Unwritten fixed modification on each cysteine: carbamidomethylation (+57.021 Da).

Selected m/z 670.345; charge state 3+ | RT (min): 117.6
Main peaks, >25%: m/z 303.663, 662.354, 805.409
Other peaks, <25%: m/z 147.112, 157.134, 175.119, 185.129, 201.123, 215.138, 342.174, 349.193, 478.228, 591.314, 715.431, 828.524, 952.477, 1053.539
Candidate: VNQIGTLTETFE[Methyl]AIEMAK
Certainty: 90%
Modifications: methylation on E12; Molecular formula: C88H145N21O30S; Calculated monoisotopic mass: 2008.0187 Da; Intensity explained: 67%; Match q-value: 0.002; Source protein: Enolase (eno, Q8DTS9); Protein positions: 342-359; Neutral mass: 2008.013 Da
Fragment ions:
y1: 147.112
int AI-CO: 157.134
int AI: 185.129
y2-NH3: 201.123
int TL: 215.138
b3: 342.174
y3: 349.193
y4: 478.228
y5: 591.314
y6: 662.354
y7: 805.409
y8: 952.477
y9: 1053.539

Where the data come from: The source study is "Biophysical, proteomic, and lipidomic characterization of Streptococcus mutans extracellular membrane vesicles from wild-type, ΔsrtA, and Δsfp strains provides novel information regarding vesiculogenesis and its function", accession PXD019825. The sample derives from Streptococcus mutans serotype C. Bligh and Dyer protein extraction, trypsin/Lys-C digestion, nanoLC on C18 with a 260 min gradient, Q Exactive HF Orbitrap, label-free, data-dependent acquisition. Sample conditions: material: cytoplasmic membrane; medium: Terleckyj defined medium; genotype: wild type. Digestion: trypsin. Acquisition instrument: Q Exactive HF.